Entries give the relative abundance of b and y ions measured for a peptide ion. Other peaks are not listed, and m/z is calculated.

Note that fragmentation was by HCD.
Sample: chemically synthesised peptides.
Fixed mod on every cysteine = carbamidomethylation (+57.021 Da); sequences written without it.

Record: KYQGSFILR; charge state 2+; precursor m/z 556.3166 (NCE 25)
175.12(173) y1, 288.20(49) y2, 292.17(296) b2, 401.29(37) y3,
410.74(37) y7++, 420.22(160) b3, 477.25(25) b4, 492.27(123) y8++,
564.28(25) b5, 635.39(74) y5, 692.41(641) y6, 711.35(25) b6,
820.47(950) y7, 824.43(49) b7, 937.51(74) b8, 983.53(999) y8

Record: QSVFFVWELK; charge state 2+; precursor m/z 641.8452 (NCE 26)
147.11(150) y1, 216.10(270) b2, 260.20(270) y2, 315.17(180) b3,
389.24(150) y3, 411.23(20) y6++, 462.23(30) b4, 484.77(140) y7++,
534.30(20) y8++, 575.32(709) y4, 674.39(829) y5, 821.46(999) y6,
968.52(959) y7, 1067.59(400) y8, 1136.58(20) b9, 1154.62(130) y9

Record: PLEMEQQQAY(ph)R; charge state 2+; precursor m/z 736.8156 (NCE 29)
175.12(300) y1, 211.14(659) b2, 340.19(879) b3, 418.15(170) y2,
471.23(150) b4, 489.19(430) y3, 617.24(100) y4, 631.75(100) y9++,
688.29(120) y10++, 873.36(110) y6, 1002.40(549) y7, 1133.44(999) y8,
1262.49(989) y9, 1375.57(310) y10

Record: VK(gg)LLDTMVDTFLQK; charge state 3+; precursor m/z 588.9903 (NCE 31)
147.11(70) y1, 275.17(140) y2, 342.21(80) b2, 388.26(150) y3,
392.73(90) b6++, 425.74(60) y7++, 455.30(60) b3, 458.25(20) b7++,
507.79(10) b8++, 535.32(140) y4, 568.38(60) b4, 615.82(10) b10++,
636.37(320) y5, 683.41(140) b5, 751.40(999) y6, 784.46(629) b6,
833.45(60) y13++, 850.47(639) y7, 915.50(390) b7, 981.51(50) y8

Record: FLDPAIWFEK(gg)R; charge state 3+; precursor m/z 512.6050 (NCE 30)
175.12(80) y1, 261.16(140) b2, 347.19(100) y4++, 376.19(170) b3,
417.26(200) y2, 440.23(110) y5++, 473.24(50) b4, 496.77(30) y6++,
532.29(10) y7++, 544.28(350) b5, 546.30(480) y3, 580.81(340) y8++,
638.33(80) y9++, 657.36(320) b6, 693.37(979) y4, 843.44(80) b7,
879.45(999) y5, 992.53(190) y6, 1063.57(60) y7, 1160.62(10) y8

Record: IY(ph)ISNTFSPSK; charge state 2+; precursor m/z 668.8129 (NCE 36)
147.11(110) y1, 234.14(150) y2, 331.20(669) y3, 357.12(999) b2,
418.23(340) y4, 470.21(140) b3, 557.24(40) b4, 565.30(100) y5,
666.35(80) y6, 772.33(20) b6, 780.39(80) y7, 867.42(310) y8,
980.50(290) y9, 1223.53(130) y10

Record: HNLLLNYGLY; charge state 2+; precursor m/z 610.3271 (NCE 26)
182.08(500) y1, 252.11(20) b2, 295.17(190) y2, 352.19(40) y3,
353.21(30) b6++, 365.19(30) b3, 434.74(160) b7++, 463.25(340) b8++,
478.28(150) b4, 515.25(50) y4, 591.36(140) b5, 629.29(30) y5,
705.40(320) b6, 742.38(20) y6, 868.47(150) b7, 925.49(999) b8,
1038.57(430) b9

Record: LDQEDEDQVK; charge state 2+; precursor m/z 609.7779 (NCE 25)
147.11(350) y1, 229.12(589) b2, 246.18(200) y2, 357.18(370) b3,
367.17(30) y6++, 374.24(130) y3, 486.22(180) b4, 489.27(270) y4,
495.72(999) y8++, 553.24(300) y9++, 618.31(270) y5, 730.29(30) b6,
733.34(869) y6, 845.32(30) b7, 862.38(959) y7, 990.44(529) y8,
1072.44(70) b9, 1105.46(639) y9

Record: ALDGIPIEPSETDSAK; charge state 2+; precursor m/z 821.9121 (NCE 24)
185.13(20) b2, 300.16(30) b3, 357.18(320) b4, 470.26(200) b5,
587.29(280) y11++, 643.83(10) y12++, 809.44(10) b8, 834.38(100) y8,
963.43(50) y9, 1076.51(10) y10, 1173.56(999) y11

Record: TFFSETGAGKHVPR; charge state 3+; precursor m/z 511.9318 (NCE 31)
175.12(50) y1, 186.12(20) y3++, 249.12(260) b2, 254.65(20) y4++,
272.17(210) y2, 347.21(10) y6++, 371.24(60) y3, 382.73(20) y7++,
396.19(20) b3, 411.24(60) y8++, 461.76(190) y9++, 508.30(130) y4,
526.29(150) y10++, 569.80(549) y11++, 636.39(20) y5, 643.34(999) y12++,
693.42(80) y6, 716.87(40) y13++, 764.45(30) y7, 821.47(80) y8,
922.52(60) y9, 1051.56(20) y10, 1138.60(20) y11